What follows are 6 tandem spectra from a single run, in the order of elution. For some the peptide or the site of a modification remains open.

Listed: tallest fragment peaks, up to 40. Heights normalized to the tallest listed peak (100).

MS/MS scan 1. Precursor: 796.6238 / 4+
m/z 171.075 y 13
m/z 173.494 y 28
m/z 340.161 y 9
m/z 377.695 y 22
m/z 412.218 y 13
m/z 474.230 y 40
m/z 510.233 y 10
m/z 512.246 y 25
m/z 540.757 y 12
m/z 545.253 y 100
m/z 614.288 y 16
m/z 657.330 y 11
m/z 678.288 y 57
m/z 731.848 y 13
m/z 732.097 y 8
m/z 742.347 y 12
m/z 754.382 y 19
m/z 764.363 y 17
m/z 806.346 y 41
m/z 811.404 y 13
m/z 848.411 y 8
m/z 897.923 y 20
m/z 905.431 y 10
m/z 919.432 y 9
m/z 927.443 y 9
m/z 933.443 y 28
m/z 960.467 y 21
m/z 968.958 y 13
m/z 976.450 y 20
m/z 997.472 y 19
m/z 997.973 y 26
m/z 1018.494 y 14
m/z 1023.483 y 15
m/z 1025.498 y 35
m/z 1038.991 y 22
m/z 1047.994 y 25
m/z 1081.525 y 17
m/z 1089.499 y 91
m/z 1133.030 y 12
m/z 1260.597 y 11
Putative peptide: GGAGPP(ox)GPEGGKGPAGPP(ox)GPP(ox)GAAGTP(ox)GLQGM(ox)P(ox)GER (doubtful, 30%); other (leaning, 70%)
Peak assignments:
m/z 171.075 y 13 assignment int(P(ox)G)
m/z 173.494 y 28 assignment unknown
m/z 340.161 y 9 assignment b5
m/z 377.695 y 22 assignment unknown
m/z 412.218 y 13 assignment int(P(ox)GLQ)
m/z 474.230 y 40 assignment y4
m/z 510.233 y 10 assignment b7
m/z 512.246 y 25 assignment unknown
m/z 540.757 y 12 assignment unknown
m/z 545.253 y 100 assignment y10^2
m/z 614.288 y 16 assignment y6-CH4SO
m/z 657.330 y 11 assignment unknown
m/z 678.288 y 57 assignment y6
m/z 731.848 y 13 assignment unknown
m/z 732.097 y 8 assignment unknown
m/z 742.347 y 12 assignment y7-CH4SO
m/z 754.382 y 19 assignment unknown
m/z 764.363 y 17 assignment b19^2
m/z 806.346 y 41 assignment y7
m/z 811.404 y 13 assignment unknown
m/z 848.411 y 8 assignment unknown
m/z 897.923 y 20 assignment b22^2
m/z 905.431 y 10 assignment unknown
m/z 919.432 y 9 assignment y8
m/z 927.443 y 9 assignment unknown
m/z 933.443 y 28 assignment b23^2
m/z 960.467 y 21 assignment unknown
m/z 968.958 y 13 assignment b24^2
m/z 976.450 y 20 assignment y9
m/z 997.472 y 19 assignment b25^2
m/z 997.973 y 26 assignment b25^2+i
m/z 1018.494 y 14 assignment unknown
m/z 1023.483 y 15 assignment unknown
m/z 1025.498 y 35 assignment y10-CH4SO
m/z 1038.991 y 22 assignment b26-H2O^2
m/z 1047.994 y 25 assignment b26^2
m/z 1081.525 y 17 assignment unknown
m/z 1089.499 y 91 assignment y10
m/z 1133.030 y 12 assignment b28^2
m/z 1260.597 y 11 assignment b16

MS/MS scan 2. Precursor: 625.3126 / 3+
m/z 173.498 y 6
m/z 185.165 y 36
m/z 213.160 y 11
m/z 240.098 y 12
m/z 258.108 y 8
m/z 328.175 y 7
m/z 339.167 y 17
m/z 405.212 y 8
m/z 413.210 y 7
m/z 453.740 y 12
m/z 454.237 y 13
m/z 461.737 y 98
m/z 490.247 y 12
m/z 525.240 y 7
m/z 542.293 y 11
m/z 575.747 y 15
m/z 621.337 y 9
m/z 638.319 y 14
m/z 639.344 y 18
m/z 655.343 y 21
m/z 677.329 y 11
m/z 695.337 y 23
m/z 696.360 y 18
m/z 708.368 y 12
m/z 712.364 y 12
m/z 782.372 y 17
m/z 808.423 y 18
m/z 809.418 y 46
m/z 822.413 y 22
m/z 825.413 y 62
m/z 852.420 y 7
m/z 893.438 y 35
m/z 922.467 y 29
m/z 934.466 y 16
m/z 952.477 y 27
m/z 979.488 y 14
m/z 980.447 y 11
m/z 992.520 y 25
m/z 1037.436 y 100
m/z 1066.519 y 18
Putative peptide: IGP(ox)P(ox)GPSGISGPP(ox)GP(ox)P(ox)GPAGK (tentative, 40%); IGPP(ox)GP(ox)SGISGPP(ox)GP(ox)P(ox)GPAGK (doubtful, 15%); IGP(ox)P(ox)GPSGISGP(ox)P(ox)GPP(ox)GPAGK (doubtful, 5%); other (tentative, 40%)
Too few site-determining ions to place the modification firmly.
Peak assignments, taking the likeliest candidate:
m/z 173.498 y 6 assignment unknown
m/z 185.165 y 36 assignment unknown
m/z 213.160 y 11 assignment unknown
m/z 240.098 y 12 assignment unknown
m/z 258.108 y 8 assignment unknown
m/z 328.175 y 7 assignment y7^2
m/z 339.167 y 17 assignment int(P(ox)GPA)
m/z 405.212 y 8 assignment unknown
m/z 413.210 y 7 assignment y9^2
m/z 453.740 y 12 assignment unknown
m/z 454.237 y 13 assignment unknown
m/z 461.737 y 98 assignment y10^2
m/z 490.247 y 12 assignment y11^2
m/z 525.240 y 7 assignment unknown
m/z 542.293 y 11 assignment y6
m/z 575.747 y 15 assignment unknown
m/z 621.337 y 9 assignment unknown
m/z 638.319 y 14 assignment b7
m/z 639.344 y 18 assignment unknown
m/z 655.343 y 21 assignment y7
m/z 677.329 y 11 assignment b8-H2O
m/z 695.337 y 23 assignment b8
m/z 696.360 y 18 assignment unknown
m/z 708.368 y 12 assignment unknown
m/z 712.364 y 12 assignment y8
m/z 782.372 y 17 assignment unknown
m/z 808.423 y 18 assignment b9
m/z 809.418 y 46 assignment unknown
m/z 822.413 y 22 assignment unknown
m/z 825.413 y 62 assignment y9
m/z 852.420 y 7 assignment y19^2
m/z 893.438 y 35 assignment unknown
m/z 922.467 y 29 assignment y10
m/z 934.466 y 16 assignment b11-H2O
m/z 952.477 y 27 assignment b11
m/z 979.488 y 14 assignment y11
m/z 980.447 y 11 assignment unknown
m/z 992.520 y 25 assignment unknown
m/z 1037.436 y 100 assignment unknown
m/z 1066.519 y 18 assignment y12

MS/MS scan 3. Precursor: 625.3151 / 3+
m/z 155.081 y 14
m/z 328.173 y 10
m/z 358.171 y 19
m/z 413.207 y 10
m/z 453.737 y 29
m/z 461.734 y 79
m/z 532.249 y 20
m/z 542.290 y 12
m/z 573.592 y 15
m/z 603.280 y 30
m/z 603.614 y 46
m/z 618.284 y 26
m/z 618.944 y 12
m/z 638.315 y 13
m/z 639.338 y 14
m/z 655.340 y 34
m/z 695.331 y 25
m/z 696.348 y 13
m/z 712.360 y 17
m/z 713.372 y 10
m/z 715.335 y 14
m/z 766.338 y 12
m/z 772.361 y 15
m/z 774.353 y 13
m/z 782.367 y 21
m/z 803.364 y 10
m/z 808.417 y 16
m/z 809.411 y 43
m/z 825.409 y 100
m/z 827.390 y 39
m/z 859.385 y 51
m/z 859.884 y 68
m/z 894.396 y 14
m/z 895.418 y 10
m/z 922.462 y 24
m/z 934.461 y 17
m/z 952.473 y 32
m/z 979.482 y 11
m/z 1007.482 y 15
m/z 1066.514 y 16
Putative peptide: IGPP(ox)GP(ox)SGISGPP(ox)GP(ox)P(ox)GPAGK (doubtful, 15%); IGP(ox)P(ox)GPSGISGPP(ox)GP(ox)P(ox)GPAGK (doubtful, 15%); other (leaning, 70%)
Too few site-determining ions to place the modification firmly.
Peak assignments, taking the likeliest candidate:
m/z 155.081 y 14 assignment int(GP)
m/z 328.173 y 10 assignment y7^2
m/z 358.171 y 19 assignment unknown
m/z 413.207 y 10 assignment y9^2
m/z 453.737 y 29 assignment unknown
m/z 461.734 y 79 assignment y10^2
m/z 532.249 y 20 assignment unknown
m/z 542.290 y 12 assignment y6
m/z 573.592 y 15 assignment unknown
m/z 603.280 y 30 assignment unknown
m/z 603.614 y 46 assignment unknown
m/z 618.284 y 26 assignment unknown
m/z 618.944 y 12 assignment unknown
m/z 638.315 y 13 assignment b7
m/z 639.338 y 14 assignment unknown
m/z 655.340 y 34 assignment y7
m/z 695.331 y 25 assignment b8
m/z 696.348 y 13 assignment unknown
m/z 712.360 y 17 assignment y8
m/z 713.372 y 10 assignment unknown
m/z 715.335 y 14 assignment unknown
m/z 766.338 y 12 assignment unknown
m/z 772.361 y 15 assignment unknown
m/z 774.353 y 13 assignment unknown
m/z 782.367 y 21 assignment unknown
m/z 803.364 y 10 assignment unknown
m/z 808.417 y 16 assignment b9
m/z 809.411 y 43 assignment unknown
m/z 825.409 y 100 assignment y9
m/z 827.390 y 39 assignment unknown
m/z 859.385 y 51 assignment unknown
m/z 859.884 y 68 assignment unknown
m/z 894.396 y 14 assignment unknown
m/z 895.418 y 10 assignment unknown
m/z 922.462 y 24 assignment y10
m/z 934.461 y 17 assignment b11-H2O
m/z 952.473 y 32 assignment b11
m/z 979.482 y 11 assignment y11
m/z 1007.482 y 15 assignment unknown
m/z 1066.514 y 16 assignment y12

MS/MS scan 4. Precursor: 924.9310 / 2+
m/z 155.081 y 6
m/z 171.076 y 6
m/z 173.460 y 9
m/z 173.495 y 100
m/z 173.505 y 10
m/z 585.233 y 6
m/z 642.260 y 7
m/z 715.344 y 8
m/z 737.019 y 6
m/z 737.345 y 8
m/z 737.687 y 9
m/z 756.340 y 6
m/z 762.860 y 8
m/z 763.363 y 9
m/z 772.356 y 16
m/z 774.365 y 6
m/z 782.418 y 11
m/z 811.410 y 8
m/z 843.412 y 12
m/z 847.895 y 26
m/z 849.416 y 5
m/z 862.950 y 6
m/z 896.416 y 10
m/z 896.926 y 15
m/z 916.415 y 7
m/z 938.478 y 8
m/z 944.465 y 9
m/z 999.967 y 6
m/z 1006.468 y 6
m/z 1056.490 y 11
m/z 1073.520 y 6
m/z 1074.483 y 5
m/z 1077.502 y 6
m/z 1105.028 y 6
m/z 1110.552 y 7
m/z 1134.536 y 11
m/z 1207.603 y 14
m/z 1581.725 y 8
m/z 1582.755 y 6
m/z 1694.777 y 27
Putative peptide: GPP(ox)GP(ox)M(ox)GPPGLAGPP(ox)GESGR (leaning, 70%); other (doubtful, 30%)
Peak assignments:
m/z 155.081 y 6 assignment b2
m/z 171.076 y 6 assignment int(P(ox)G)
m/z 173.460 y 9 assignment unknown
m/z 173.495 y 100 assignment unknown
m/z 173.505 y 10 assignment unknown
m/z 585.233 y 6 assignment b6
m/z 642.260 y 7 assignment b7
m/z 715.344 y 8 assignment y7
m/z 737.019 y 6 assignment unknown
m/z 737.345 y 8 assignment unknown
m/z 737.687 y 9 assignment unknown
m/z 756.340 y 6 assignment unknown
m/z 762.860 y 8 assignment y16^2
m/z 763.363 y 9 assignment y16^2+i
m/z 772.356 y 16 assignment y8
m/z 774.365 y 6 assignment unknown
m/z 782.418 y 11 assignment unknown
m/z 811.410 y 8 assignment unknown
m/z 843.412 y 12 assignment unknown
m/z 847.895 y 26 assignment y18^2
m/z 849.416 y 5 assignment unknown
m/z 862.950 y 6 assignment unknown
m/z 896.416 y 10 assignment y19^2
m/z 896.926 y 15 assignment unknown
m/z 916.415 y 7 assignment precursor-NH3^2
m/z 938.478 y 8 assignment y10-H2O
m/z 944.465 y 9 assignment unknown
m/z 999.967 y 6 assignment unknown
m/z 1006.468 y 6 assignment b11
m/z 1056.490 y 11 assignment unknown
m/z 1073.520 y 6 assignment unknown
m/z 1074.483 y 5 assignment unknown
m/z 1077.502 y 6 assignment b12
m/z 1105.028 y 6 assignment unknown
m/z 1110.552 y 7 assignment y12
m/z 1134.536 y 11 assignment b13
m/z 1207.603 y 14 assignment y13
m/z 1581.725 y 8 assignment y17
m/z 1582.755 y 6 assignment unknown
m/z 1694.777 y 27 assignment y18

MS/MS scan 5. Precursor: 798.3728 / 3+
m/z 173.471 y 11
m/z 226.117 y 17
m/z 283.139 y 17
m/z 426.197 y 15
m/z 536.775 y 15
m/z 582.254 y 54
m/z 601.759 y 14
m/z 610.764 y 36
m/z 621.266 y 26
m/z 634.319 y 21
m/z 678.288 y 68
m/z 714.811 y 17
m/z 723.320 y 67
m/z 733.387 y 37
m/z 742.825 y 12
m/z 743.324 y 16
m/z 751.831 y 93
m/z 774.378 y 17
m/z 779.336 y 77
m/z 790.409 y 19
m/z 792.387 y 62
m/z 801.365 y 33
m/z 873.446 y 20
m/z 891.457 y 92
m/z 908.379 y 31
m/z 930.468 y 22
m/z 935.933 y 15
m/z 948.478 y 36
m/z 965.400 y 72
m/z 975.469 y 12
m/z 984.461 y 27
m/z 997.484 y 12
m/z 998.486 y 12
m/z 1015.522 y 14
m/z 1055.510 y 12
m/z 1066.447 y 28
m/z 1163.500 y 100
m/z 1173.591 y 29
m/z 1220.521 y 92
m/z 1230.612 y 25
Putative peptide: TGPP(ox)GPP(ox)GVVGPQGPTGETGP(ox)M(ox)GER (leaning, 65%); other (doubtful, 35%)
Peak assignments:
m/z 173.471 y 11 assignment unknown
m/z 226.117 y 17 assignment int(PQ)
m/z 283.139 y 17 assignment int(GPQ)
m/z 426.197 y 15 assignment b5
m/z 536.775 y 15 assignment unknown
m/z 582.254 y 54 assignment y11^2
m/z 601.759 y 14 assignment y12-H2O^2
m/z 610.764 y 36 assignment y12^2
m/z 621.266 y 26 assignment y5
m/z 634.319 y 21 assignment unknown
m/z 678.288 y 68 assignment y6
m/z 714.811 y 17 assignment y14-NH3^2
m/z 723.320 y 67 assignment y14^2
m/z 733.387 y 37 assignment unknown
m/z 742.825 y 12 assignment y15-H2O^2
m/z 743.324 y 16 assignment y15-NH3^2
m/z 751.831 y 93 assignment y15^2
m/z 774.378 y 17 assignment b9-H2O
m/z 779.336 y 77 assignment y7
m/z 790.409 y 19 assignment unknown
m/z 792.387 y 62 assignment b9
m/z 801.365 y 33 assignment y16^2
m/z 873.446 y 20 assignment b10-H2O
m/z 891.457 y 92 assignment b10
m/z 908.379 y 31 assignment y8
m/z 930.468 y 22 assignment b11-H2O
m/z 935.933 y 15 assignment y19^2
m/z 948.478 y 36 assignment b11
m/z 965.400 y 72 assignment y9
m/z 975.469 y 12 assignment unknown
m/z 984.461 y 27 assignment y20^2
m/z 997.484 y 12 assignment unknown
m/z 998.486 y 12 assignment unknown
m/z 1015.522 y 14 assignment unknown
m/z 1055.510 y 12 assignment unknown
m/z 1066.447 y 28 assignment y10
m/z 1163.500 y 100 assignment y11
m/z 1173.591 y 29 assignment b13
m/z 1220.521 y 92 assignment y12
m/z 1230.612 y 25 assignment b14

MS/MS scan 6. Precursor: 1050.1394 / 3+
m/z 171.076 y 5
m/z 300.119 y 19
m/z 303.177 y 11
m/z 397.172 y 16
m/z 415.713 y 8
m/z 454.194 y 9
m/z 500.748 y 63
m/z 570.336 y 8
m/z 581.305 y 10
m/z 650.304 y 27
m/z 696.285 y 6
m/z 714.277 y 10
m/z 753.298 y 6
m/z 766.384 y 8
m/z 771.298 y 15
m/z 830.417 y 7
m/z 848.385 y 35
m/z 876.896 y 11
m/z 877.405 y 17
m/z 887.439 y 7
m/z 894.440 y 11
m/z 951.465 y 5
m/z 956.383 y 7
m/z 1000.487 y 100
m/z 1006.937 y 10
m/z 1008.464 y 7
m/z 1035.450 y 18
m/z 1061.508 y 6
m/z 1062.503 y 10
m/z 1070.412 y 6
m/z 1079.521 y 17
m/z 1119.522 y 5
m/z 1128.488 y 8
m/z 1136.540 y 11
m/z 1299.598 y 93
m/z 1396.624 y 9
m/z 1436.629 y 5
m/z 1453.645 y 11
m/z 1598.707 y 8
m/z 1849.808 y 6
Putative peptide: GPQGLQGQQGGAGP(ox)M(ox)GPP(ox)GEP(ox)GEP(ox)GP(ox)M(ox)GPIGAR (doubtful, 35%); other (leaning, 65%)
Peak assignments:
m/z 171.076 y 5 assignment int(GP(ox))
m/z 300.119 y 19 assignment int(P(ox)GE)
m/z 303.177 y 11 assignment y3
m/z 397.172 y 16 assignment int(PP(ox)GE)
m/z 415.713 y 8 assignment y8^2
m/z 454.194 y 9 assignment unknown
m/z 500.748 y 63 assignment y10^2
m/z 570.336 y 8 assignment y6
m/z 581.305 y 10 assignment b6
m/z 650.304 y 27 assignment y13^2
m/z 696.285 y 6 assignment unknown
m/z 714.277 y 10 assignment unknown
m/z 753.298 y 6 assignment unknown
m/z 766.384 y 8 assignment b8
m/z 771.298 y 15 assignment unknown
m/z 830.417 y 7 assignment y8
m/z 848.385 y 35 assignment y17^2
m/z 876.896 y 11 assignment y18^2
m/z 877.405 y 17 assignment y18^2+i
m/z 887.439 y 7 assignment y9
m/z 894.440 y 11 assignment b9
m/z 951.465 y 5 assignment b10
m/z 956.383 y 7 assignment unknown
m/z 1000.487 y 100 assignment y10
m/z 1006.937 y 10 assignment y20^2
m/z 1008.464 y 7 assignment unknown
m/z 1035.450 y 18 assignment y21^2
m/z 1061.508 y 6 assignment b12-H2O
m/z 1062.503 y 10 assignment b12-NH3
m/z 1070.412 y 6 assignment unknown
m/z 1079.521 y 17 assignment b12
m/z 1119.522 y 5 assignment b13-NH3
m/z 1128.488 y 8 assignment unknown
m/z 1136.540 y 11 assignment b13
m/z 1299.598 y 93 assignment y13
m/z 1396.624 y 9 assignment b15
m/z 1436.629 y 5 assignment b16-NH3
m/z 1453.645 y 11 assignment b16
m/z 1598.707 y 8 assignment y16
m/z 1849.808 y 6 assignment b20

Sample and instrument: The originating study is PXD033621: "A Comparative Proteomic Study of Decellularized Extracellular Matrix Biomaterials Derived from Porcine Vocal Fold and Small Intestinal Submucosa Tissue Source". Biological source: Sus scrofa. Vocal fold dECM made by NaCl lysis, nuclease and isopropanol washes, then cryomilling. Lysates run as a single stacking gel band, reduced with DTT, alkylated with iodoacetic acid, trypsin digested. Nano-LC C18 3 h gradient, Orbitrap Fusion, HCD top speed. The enzyme used for digestion was trypsin. Spectra were acquired on Orbitrap Fusion.